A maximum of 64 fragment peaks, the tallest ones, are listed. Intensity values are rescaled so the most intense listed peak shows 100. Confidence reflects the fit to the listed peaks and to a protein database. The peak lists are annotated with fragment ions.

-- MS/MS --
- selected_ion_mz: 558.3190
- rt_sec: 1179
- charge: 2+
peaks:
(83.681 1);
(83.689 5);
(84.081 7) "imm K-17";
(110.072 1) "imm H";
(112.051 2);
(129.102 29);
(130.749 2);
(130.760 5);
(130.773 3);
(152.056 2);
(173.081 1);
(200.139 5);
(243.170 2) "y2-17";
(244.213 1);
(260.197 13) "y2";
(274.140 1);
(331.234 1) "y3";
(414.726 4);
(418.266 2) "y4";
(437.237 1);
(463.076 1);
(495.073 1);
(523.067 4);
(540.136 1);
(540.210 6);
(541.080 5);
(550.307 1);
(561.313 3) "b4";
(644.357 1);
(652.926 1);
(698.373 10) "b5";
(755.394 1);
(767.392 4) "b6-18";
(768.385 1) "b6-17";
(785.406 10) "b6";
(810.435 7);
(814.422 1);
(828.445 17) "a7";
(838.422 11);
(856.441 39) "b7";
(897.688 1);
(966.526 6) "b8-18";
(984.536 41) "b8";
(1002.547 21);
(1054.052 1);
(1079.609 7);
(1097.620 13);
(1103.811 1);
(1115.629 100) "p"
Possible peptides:
1) KRFEHSAKL (99%)
Theoretical neutral mass: 1114.6247 Da | Error: -1.1 ppm | Share of listed intensity explained: 63% | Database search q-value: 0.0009 | Organism: Homo sapiens | Observed mass: 1114.623 Da | Stretches of unproven order: K1-E4

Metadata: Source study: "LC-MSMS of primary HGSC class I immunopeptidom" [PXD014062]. The specimen is from Homo sapiens. Sample conditions: material: ovarian tumor tissue; clinical group: high-grade serous ovarian carcinoma; extract: MHC class I immunoprecipitated peptides (W6/32). Digestion: none; peptides measured without protease treatment. Instrument for these spectra: Q Exactive HF.